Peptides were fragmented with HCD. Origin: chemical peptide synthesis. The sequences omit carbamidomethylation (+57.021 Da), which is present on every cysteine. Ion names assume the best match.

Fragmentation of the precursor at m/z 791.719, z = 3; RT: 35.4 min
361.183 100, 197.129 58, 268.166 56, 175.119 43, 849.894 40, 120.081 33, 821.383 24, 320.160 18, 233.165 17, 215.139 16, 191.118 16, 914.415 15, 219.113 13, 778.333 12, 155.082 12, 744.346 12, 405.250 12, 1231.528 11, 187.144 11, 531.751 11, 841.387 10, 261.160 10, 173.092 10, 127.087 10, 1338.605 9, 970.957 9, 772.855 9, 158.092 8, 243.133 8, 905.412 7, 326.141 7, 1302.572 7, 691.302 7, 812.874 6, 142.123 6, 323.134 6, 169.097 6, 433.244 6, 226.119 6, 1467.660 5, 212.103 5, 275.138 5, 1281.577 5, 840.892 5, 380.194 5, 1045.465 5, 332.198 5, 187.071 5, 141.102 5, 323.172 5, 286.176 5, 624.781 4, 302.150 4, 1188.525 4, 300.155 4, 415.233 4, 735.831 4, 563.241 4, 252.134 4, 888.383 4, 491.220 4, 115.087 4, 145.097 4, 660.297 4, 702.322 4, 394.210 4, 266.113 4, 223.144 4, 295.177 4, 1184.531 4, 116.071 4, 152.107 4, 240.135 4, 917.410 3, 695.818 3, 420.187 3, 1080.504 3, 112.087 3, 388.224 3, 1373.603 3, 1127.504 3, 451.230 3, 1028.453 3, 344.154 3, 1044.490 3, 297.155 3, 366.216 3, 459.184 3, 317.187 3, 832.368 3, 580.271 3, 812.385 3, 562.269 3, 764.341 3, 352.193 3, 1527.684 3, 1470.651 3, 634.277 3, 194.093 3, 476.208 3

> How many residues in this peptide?
It has 24 residues.

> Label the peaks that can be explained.
175.119  y1
361.183  y3
476.208  y4
563.241  y5
634.277  y6
691.302  y7
778.333  y8
531.751  y10²⁺
624.781  y12²⁺
660.297  y13²⁺
695.818  y14²⁺
744.346  y15²⁺
772.855  y16²⁺
821.383  y17²⁺
849.894  y18²⁺
914.415  y19²⁺
970.957  y20²⁺
1044.490  y21²⁺
215.139  b2
286.176  b3
433.244  b4
158.092  y1-NH3
344.154  y3-NH3
459.184  y4-NH3
917.410  y9-NH3
1045.465  y10-NH3
1231.528  y12-NH3
1302.572  y13-NH3
1373.603  y14-NH3
1470.651  y15-NH3
735.831  y15-NH3²⁺
1527.684  y16-NH3
764.341  y16-NH3²⁺
812.385  y17-H2O²⁺
812.874  y17-NH3²⁺
840.892  y18-H2O²⁺
841.387  y18-NH3²⁺
905.412  y19-H2O²⁺
197.129  b2-H2O
268.166  b3-H2O
415.233  b4-H2O
187.144  a2
405.250  a4
127.087  int(GP-CO)
141.102  int(PA-CO)
145.097  int(TA-CO)
155.082  int(GP)
169.097  int(PA)
173.092  int(TA)
187.071  int(EG)
191.118  int(AF-CO)
212.103  int(GPG)
219.113  int(AF)
226.119  int(GPA)
233.165  int(FL-CO)
240.135  int(PAA)
243.133  int(LE)
252.134  int(PGP)
261.160  int(FL)
297.155  int(GPAA)
300.155  int(LEG)
302.150  int(TAF-H2O)
320.160  int(TAF)
323.172  int(PGPA)
332.198  int(AFL)
394.210  int(PGPAA)
451.230  int(PGPAAG)
112.087  immonium R-NH3
120.081  immonium F

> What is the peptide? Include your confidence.
* LTAFLEGPGPAAGEQRSGASDGER - confident, 99%

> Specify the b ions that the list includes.
b2, b3 and b4.